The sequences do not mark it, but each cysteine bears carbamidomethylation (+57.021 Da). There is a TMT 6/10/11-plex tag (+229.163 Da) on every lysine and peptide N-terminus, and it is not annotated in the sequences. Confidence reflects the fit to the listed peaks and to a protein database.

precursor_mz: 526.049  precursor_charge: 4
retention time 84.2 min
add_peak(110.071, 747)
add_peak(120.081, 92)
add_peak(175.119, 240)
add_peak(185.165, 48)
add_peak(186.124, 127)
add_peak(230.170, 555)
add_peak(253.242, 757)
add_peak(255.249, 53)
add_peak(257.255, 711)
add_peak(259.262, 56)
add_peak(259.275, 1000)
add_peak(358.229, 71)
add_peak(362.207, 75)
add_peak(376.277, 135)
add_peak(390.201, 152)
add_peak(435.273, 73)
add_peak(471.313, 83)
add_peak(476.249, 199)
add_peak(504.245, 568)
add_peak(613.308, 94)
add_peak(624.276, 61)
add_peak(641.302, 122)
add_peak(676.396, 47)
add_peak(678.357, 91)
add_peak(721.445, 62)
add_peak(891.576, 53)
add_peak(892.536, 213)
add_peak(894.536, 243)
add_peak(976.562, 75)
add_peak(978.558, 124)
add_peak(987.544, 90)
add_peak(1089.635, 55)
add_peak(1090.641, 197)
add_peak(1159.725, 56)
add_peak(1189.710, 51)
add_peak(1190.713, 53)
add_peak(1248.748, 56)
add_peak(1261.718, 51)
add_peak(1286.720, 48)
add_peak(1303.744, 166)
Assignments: imm. H (110.071) | imm. F (120.081) | y1 (175.119) | whole tag (230.170) | a1 (362.207) | b1 (390.201) | y3 (435.273) | a2 (476.249) | b2 (504.245) | a3 (613.308) | b3-NH3 (624.276) | b3 (641.302) | y5 (678.357)
Shortlist: {"CNHNVIVKNEFLR": "confident"}
Mods: only the fixed ones | Theoretical neutral mass: 2100.1668 Da | Explained intensity: 40% | Backbone bonds with an ion: 6 of 12 | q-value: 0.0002 | Protein match: SCP domain-containing protein (MGAL_10B089594, A0A8B6ETA0) | Location: 461-473 | Taxon: Mytilus galloprovincialis | Residues the ladder does not order: N4-K8, N9-E10, F11-L12

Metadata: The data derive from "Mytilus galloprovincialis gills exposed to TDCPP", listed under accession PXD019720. Sample organism: Mytilus galloprovincialis. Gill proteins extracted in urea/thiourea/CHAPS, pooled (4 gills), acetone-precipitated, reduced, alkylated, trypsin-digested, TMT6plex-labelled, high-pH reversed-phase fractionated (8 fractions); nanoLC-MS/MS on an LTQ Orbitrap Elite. Recorded for this sample: run type: fraction series; material: gills; mixed conditions: control, solvent control (acetone) and TDCPP 10 µg/L at 7 and 28 days; extract: high pH reversed-phase peptide fraction; fraction: fraction 7. Enzymatic digestion was performed using trypsin. The experiment used LTQ Orbitrap Elite as its mass spectrometer.